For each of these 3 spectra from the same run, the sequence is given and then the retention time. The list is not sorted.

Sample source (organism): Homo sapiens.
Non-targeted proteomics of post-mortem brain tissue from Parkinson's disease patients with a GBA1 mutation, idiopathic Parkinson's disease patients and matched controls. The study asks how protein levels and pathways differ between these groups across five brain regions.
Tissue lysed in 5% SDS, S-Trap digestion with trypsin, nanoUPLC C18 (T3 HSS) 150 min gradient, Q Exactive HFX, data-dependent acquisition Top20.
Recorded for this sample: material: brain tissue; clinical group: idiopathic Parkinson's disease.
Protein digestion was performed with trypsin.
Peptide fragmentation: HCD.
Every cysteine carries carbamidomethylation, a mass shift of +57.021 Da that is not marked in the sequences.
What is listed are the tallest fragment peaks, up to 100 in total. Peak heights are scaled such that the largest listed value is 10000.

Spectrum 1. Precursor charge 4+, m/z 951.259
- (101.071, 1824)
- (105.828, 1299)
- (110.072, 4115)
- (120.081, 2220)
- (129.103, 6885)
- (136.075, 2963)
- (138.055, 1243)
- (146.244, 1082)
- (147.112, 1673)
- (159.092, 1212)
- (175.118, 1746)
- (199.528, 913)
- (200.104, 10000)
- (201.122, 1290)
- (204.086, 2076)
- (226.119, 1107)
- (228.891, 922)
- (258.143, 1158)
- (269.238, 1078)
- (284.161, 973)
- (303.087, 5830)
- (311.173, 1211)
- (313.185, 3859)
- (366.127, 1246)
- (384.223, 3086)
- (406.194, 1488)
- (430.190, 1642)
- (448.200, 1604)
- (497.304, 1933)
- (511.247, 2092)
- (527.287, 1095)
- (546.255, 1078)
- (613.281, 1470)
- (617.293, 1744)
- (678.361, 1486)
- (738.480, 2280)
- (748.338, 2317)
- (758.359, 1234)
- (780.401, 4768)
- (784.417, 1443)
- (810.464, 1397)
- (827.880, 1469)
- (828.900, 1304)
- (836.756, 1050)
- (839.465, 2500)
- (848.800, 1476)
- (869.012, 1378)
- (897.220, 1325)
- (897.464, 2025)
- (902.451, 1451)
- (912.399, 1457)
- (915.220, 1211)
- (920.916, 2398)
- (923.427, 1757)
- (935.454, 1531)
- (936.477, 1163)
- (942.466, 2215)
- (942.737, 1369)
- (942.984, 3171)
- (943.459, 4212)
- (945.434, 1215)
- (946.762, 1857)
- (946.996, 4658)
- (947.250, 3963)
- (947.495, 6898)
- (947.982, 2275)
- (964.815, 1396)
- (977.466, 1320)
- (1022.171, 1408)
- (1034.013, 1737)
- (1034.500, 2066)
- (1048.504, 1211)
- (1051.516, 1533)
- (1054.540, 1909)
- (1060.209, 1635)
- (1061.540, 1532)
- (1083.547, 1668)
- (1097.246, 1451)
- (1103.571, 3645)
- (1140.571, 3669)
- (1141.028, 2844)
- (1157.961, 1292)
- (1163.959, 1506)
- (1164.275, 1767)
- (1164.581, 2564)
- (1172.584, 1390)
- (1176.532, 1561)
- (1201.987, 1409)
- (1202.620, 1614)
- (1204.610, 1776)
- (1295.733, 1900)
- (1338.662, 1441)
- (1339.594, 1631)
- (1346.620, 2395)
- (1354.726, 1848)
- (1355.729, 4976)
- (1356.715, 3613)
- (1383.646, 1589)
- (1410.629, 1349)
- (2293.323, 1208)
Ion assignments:
m/z 147.11: y1+
m/z 780.40: y7+
m/z 943.46: y8+
m/z 1172.58: y10+
m/z 1346.62: y12+
m/z 827.88: y15++
m/z 920.92: y16++
m/z 977.47: y17++
m/z 1034.01: y18++
m/z 1083.55: y19++
m/z 1140.57: y20++
m/z 1204.61: y21++
m/z 936.48: y25+++
m/z 1022.17: y28+++
m/z 1163.96: y32+++
m/z 200.10: b2+
m/z 313.19: b3+
m/z 384.22: b4+
m/z 497.30: b5+
m/z 738.48: b7+
m/z 1295.73: b13+
m/z 129.10: y1-H2O+
m/z 201.12: y2-NH3+
m/z 912.40: y16-NH3++
m/z 810.46: b16-NH3++
m/z 946.76: prec-H2O++++
m/z 947.00: prec-NH3++++
m/z 258.14: GVT internal
m/z 101.07: Imm-Q
m/z 110.07: Imm-H
m/z 136.08: Imm-Y
m/z 159.09: Imm-W
m/z 947.25: prec-NH3++++ isotope
m/z 947.50: prec-NH3++++ 2nd isotope
Top candidate: AQIALKLGVTANDVKNVIIWGNHSSTQYPDVNHAK
Confidence in the match: 99%
RT: 144.6 min

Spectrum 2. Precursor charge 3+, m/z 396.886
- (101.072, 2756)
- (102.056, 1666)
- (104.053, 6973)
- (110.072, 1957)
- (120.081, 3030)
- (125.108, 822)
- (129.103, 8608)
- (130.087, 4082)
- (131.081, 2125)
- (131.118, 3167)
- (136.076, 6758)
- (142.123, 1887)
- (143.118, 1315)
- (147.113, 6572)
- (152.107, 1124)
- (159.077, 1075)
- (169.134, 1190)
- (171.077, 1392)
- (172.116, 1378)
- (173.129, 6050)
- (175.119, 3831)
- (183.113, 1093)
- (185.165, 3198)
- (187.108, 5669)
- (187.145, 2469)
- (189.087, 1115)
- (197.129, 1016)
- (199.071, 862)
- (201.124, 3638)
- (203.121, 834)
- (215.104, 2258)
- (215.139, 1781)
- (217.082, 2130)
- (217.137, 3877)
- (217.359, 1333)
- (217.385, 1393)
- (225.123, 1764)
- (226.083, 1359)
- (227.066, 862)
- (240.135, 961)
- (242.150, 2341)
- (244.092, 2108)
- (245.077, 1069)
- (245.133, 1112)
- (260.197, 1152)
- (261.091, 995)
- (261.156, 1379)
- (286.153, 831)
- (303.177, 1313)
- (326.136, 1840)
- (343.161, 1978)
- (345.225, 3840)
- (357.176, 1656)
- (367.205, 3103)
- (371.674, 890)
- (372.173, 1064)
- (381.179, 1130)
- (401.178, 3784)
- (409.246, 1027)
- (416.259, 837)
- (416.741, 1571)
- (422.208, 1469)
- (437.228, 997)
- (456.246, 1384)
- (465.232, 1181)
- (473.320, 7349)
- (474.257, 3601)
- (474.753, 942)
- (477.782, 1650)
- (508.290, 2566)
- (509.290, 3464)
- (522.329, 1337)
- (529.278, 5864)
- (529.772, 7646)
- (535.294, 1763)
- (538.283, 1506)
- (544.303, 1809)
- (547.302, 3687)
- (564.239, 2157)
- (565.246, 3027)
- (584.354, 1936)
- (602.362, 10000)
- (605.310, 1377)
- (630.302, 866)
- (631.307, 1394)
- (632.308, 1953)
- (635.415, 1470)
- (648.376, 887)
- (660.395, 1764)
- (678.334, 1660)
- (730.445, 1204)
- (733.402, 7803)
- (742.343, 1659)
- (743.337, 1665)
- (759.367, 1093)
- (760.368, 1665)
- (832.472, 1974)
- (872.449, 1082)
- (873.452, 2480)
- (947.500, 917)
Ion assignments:
m/z 147.11: y1+
m/z 473.32: y4+
m/z 602.36: y5+
m/z 733.40: y6+
m/z 367.21: y6++
m/z 832.47: y7+
m/z 416.74: y7++
m/z 947.50: y8+
m/z 474.26: y8++
m/z 538.28: y9++
m/z 242.15: b2+
m/z 357.18: b3+
m/z 456.25: b4+
m/z 129.10: y1-H2O+
m/z 130.09: y1-NH3+
m/z 584.35: y5-H2O+
m/z 529.28: y9-H2O++
m/z 529.77: y9-NH3++
m/z 225.12: b2-NH3+
m/z 343.16: QDV internal
m/z 101.07: Imm-Q
m/z 102.06: Imm-E
m/z 104.05: Imm-M
Top candidate: IQDVMEGLRK
Confidence in the match: 98%
Probably co-isolated: REDYLYAVR [z=3] - y1+ 175.12, b2+ 286.15, y3+ 345.23, b3+ 401.18, y4+ 508.29, b4+ 564.24
RT: 67.5 min

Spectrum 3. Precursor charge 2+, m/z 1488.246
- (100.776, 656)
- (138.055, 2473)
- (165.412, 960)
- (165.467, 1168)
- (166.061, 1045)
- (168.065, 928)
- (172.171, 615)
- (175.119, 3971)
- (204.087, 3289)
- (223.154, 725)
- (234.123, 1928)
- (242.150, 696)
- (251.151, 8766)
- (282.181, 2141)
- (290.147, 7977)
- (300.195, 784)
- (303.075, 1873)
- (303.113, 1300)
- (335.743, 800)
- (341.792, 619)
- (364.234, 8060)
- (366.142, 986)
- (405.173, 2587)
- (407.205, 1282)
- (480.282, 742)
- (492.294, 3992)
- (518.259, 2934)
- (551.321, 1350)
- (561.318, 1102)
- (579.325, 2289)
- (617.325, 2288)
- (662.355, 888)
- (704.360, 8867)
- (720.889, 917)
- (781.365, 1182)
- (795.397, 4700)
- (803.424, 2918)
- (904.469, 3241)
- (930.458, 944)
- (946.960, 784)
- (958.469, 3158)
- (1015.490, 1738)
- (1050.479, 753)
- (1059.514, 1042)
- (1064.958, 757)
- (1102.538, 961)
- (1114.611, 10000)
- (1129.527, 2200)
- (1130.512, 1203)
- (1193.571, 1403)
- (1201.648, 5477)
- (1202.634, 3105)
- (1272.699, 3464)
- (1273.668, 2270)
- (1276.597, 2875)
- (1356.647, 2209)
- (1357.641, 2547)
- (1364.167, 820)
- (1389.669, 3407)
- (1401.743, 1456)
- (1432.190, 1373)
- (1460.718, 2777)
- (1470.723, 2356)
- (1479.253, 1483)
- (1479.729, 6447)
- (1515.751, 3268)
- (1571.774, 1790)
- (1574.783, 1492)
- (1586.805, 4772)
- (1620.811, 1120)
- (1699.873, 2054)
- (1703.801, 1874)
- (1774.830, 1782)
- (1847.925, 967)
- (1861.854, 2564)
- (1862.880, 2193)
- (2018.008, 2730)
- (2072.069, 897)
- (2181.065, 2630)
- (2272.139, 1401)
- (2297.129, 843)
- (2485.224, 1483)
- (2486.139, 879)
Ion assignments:
m/z 175.12: y1+
m/z 290.15: y2+
m/z 405.17: y3+
m/z 518.26: y4+
m/z 617.33: y5+
m/z 704.36: y6+
m/z 803.42: y7+
m/z 904.47: y8+
m/z 1114.61: y10+
m/z 1201.65: y11+
m/z 1272.70: y12+
m/z 1401.74: y13+
m/z 1515.75: y14+
m/z 1586.81: y15+
m/z 1699.87: y16+
m/z 2018.01: y19+
m/z 2181.07: y20+
m/z 251.15: b2+
m/z 364.23: b3+
m/z 492.29: b4+
m/z 579.33: b5+
m/z 795.40: b7+
m/z 958.47: b8+
m/z 1015.49: b9+
m/z 1129.53: b10+
m/z 1276.60: b11+
m/z 1389.67: b12+
m/z 1460.72: b13+
m/z 1574.78: b14+
m/z 1703.80: b15+
m/z 1774.83: b16+
m/z 1861.85: b17+
m/z 2272.14: b21+
m/z 561.32: b5-H2O+
m/z 662.36: b6-H2O+
m/z 223.15: a2+
m/z 1479.25: prec-H2O++
m/z 1479.73: prec-NH3++
m/z 242.15: LQ internal
m/z 282.18: SVI-H2O internal
m/z 300.20: SVI internal
Top candidate: LHLQSTDYGNFLANEASPLTVSVIDDR
Confidence in the match: 99%
RT: 162.1 min